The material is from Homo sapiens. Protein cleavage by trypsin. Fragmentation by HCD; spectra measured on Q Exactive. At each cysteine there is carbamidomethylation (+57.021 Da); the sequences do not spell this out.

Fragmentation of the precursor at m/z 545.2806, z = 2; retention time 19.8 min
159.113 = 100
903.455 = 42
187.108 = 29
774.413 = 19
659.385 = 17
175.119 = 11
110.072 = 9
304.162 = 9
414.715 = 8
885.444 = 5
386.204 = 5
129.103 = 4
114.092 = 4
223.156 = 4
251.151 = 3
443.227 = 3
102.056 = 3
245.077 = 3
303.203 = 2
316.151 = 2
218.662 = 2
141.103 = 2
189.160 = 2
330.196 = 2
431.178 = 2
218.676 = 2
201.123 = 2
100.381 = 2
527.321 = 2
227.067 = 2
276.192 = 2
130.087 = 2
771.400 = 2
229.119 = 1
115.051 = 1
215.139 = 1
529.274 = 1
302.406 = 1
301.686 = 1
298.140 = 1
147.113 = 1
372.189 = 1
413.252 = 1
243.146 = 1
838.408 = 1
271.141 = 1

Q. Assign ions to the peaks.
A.
175.119,y1+ +R
304.162,y2+ +E
659.385,y4+ +LK[GG]
330.196,y4++
774.413,y5+ +D
903.455,y6+ +E
187.108,b2+ +SV
316.151,b3+ +E
431.178,b4+ +D
529.274,y3-NH3+
885.444,y6-H2O+
443.227,y6-H2O++
298.140,b3-H2O+
159.113,a2+
201.123,VE-CO internal
227.067,ED-H2O internal
229.119,VE internal
245.077,ED internal
372.189,K[GG]E internal
102.056,imm. E

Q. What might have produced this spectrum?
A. SVEDLK[GG]ER 99%

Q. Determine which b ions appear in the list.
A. b2, b3 and b4.

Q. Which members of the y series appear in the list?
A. y1, y2, y4, y5 and y6.